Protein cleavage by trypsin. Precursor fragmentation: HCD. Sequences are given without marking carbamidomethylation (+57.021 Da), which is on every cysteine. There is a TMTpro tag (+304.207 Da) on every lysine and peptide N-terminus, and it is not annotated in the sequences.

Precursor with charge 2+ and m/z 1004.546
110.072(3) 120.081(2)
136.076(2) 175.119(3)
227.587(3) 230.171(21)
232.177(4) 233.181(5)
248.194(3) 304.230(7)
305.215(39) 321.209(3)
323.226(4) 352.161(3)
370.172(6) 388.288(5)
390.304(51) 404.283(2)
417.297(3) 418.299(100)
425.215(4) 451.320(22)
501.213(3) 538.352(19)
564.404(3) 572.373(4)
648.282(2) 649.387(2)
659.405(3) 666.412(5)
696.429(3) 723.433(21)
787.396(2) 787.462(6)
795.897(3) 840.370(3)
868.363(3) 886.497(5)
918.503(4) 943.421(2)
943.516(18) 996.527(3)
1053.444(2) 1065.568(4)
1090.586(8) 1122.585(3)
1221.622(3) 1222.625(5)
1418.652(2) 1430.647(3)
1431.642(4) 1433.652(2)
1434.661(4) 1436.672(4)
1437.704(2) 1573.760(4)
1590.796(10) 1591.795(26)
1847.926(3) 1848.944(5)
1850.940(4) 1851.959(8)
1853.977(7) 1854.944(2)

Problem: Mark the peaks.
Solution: 120.081 immonium F | 136.076 immonium Y | 305.215 tag ion | 370.172 internal PGSQ | 390.304 a1 | 418.299 b1 | 451.320 y1 | 501.213 internal PGSQM | 538.352 y2 | 572.373 b3 | 648.282 internal PGSQMF | 649.387 y3-17 | 659.405 b4 | 666.412 y3 | 723.433 y4 | 787.462 b5 | 795.897 y12(2+) | 886.497 y5 | 918.503 b6 | 943.516 y6 | 1065.568 b7 | 1090.586 y7 | 1122.585 b8 | 1221.622 y8 | 1222.625 y8+i | 1573.760 y12-17 | 1590.796 y12

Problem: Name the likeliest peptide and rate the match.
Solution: LPGSQMFGYGQSK
How sure: secure, 99%

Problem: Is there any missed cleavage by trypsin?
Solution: No missed cleavages.

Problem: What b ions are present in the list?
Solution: b1, b3, b4, b5, b6, b7 and b8.